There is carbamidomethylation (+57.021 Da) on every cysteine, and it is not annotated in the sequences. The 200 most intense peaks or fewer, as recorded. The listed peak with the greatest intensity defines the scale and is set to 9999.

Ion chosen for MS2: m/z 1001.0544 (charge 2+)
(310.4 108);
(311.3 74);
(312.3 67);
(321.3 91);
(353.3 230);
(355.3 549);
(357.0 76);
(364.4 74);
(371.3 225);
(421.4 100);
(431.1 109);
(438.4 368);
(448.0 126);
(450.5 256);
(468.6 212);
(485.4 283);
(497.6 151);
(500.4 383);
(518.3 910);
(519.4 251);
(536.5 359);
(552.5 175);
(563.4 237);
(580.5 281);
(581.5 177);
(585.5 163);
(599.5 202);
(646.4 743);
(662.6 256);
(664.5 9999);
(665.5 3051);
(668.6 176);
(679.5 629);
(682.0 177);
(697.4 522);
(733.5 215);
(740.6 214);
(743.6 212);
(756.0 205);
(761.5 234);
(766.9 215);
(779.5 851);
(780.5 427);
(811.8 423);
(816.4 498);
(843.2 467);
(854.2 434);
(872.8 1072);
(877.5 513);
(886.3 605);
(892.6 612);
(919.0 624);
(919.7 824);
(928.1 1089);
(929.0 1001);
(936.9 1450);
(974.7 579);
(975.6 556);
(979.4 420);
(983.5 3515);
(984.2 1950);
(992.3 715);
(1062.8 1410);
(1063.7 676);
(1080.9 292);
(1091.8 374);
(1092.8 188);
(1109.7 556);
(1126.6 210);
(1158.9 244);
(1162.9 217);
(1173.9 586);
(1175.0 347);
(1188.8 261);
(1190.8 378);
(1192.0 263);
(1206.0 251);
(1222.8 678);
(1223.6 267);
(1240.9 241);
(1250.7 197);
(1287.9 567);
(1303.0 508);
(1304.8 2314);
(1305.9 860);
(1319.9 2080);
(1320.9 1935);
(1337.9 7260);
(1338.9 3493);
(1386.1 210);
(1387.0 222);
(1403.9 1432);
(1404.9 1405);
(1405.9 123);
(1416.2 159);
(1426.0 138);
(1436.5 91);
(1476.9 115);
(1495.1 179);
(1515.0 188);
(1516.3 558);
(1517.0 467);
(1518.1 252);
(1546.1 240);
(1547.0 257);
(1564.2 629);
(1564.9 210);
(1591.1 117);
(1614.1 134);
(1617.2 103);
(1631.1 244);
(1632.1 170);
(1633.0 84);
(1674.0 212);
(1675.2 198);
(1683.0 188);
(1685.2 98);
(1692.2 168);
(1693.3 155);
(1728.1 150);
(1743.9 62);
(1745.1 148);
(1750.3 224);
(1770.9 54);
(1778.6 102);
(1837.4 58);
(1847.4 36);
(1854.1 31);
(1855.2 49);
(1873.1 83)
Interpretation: EKLNIVNQGLLDPEKYK 99%
Formula: C90H149N23O28; Calculated monoisotopic mass: 2000.0942 Da; Mass error: +0.0 ppm; Bond coverage: 12 of 16; Neutral mass: 2000.094 Da
Explained peaks: 438.4 -> y3; 664.5 -> y5; 779.5 -> y6; 892.6 -> y7; 1062.8 -> y9; 1190.8 -> y10; 1304.8 -> y11; 1403.9 -> y12; 1517.0 -> y13; 1631.1 -> y14; 872.8 -> y15^2; 936.9 -> y16^2; 371.3 -> b3; 485.4 -> b4; 697.4 -> b6; 1109.7 -> b10; 1222.8 -> b11; 1337.9 -> b12; 646.4 -> y5-H2O; 761.5 -> y6-H2O; 353.3 -> b3-H2O; 580.5 -> b5-H2O; 679.5 -> b6-H2O; 1091.8 -> b10-H2O; 1319.9 -> b12-H2O; 1546.1 -> b14-H2O; 1547.0 -> b14-NH3; 1674.0 -> b15-H2O; 992.3 -> parent-H2O^2; 665.5 -> y5 13C; 780.5 -> y6 13C; 1063.7 -> y9 13C; 1192.0 -> y10 13C; 1305.9 -> y11 13C; 1320.9 -> b12-H2O 13C; 1338.9 -> b12 13C; 1404.9 -> y12 13C; 1518.1 -> y13 13C; 1632.1 -> y14 13C; 1675.2 -> b15-H2O 13C

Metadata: This sample is of Staphylococcus aureus subsp. aureus str. Newman origin. Conditions of this sample: strain: Newman; material: cells; medium: chemically defined medium without methionine; treatment: methionine addition after methionine deprivation; dose: 10 mM methionine. The peptides result from digestion with trypsin. Expect fragment mass errors of up to 0.5 m/z.